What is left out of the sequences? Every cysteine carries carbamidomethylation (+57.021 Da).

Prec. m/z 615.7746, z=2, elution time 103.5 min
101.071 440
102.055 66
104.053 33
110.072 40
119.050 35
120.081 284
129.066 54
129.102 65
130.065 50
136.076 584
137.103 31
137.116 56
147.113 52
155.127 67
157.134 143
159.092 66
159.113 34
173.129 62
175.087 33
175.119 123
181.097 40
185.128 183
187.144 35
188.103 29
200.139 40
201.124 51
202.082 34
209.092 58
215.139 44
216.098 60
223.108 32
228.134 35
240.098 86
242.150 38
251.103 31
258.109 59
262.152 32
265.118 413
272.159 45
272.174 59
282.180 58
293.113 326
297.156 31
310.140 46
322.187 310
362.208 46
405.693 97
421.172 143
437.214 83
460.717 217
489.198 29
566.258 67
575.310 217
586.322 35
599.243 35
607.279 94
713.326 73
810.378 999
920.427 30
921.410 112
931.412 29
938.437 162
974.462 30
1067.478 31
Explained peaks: {"101.07": "Imm-Q", "102.06": "Imm-E", "120.08": "Imm-F", "136.08": "Imm-Y", "175.12": "y1", "258.11": "internal Q[Deamidated]Q", "265.12": "a2", "293.11": "b2", "322.19": "y2", "405.69": "y6^2", "421.17": "b3", "437.21": "y3", "460.72": "y7-H2O^2", "489.20": "internal PFED", "566.26": "y4", "713.33": "y5", "810.38": "y6", "920.43": "y7-H2O", "921.41": "y7-NH3", "938.44": "y7", "1067.48": "y8"}
Suggested sequence: YQ[Deamidated]QPFEDFR
Assignment confidence: confident
PTMs: deamidation on Q2; Molecular formula: C57H75N13O18; Monoisotopic mass: 1229.5353 Da; Explained intensity: 66%; Source protein: 1-phosphatidylinositol 4,5-bisphosphate phosphodiesterase gamma-1 (PLCG1, P19174); Residues the ladder does not order: none

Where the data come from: The sample was prepared from Homo sapiens. Recorded for this sample: material: cells; strain: 143B.TK- and its rho0 derivative (mixed); method: SILAC labelling, Q Exactive; silac mix: rho0 cells versus parental 143B.TK- cells. Proteolysis: trypsin. Fragmentation by HCD.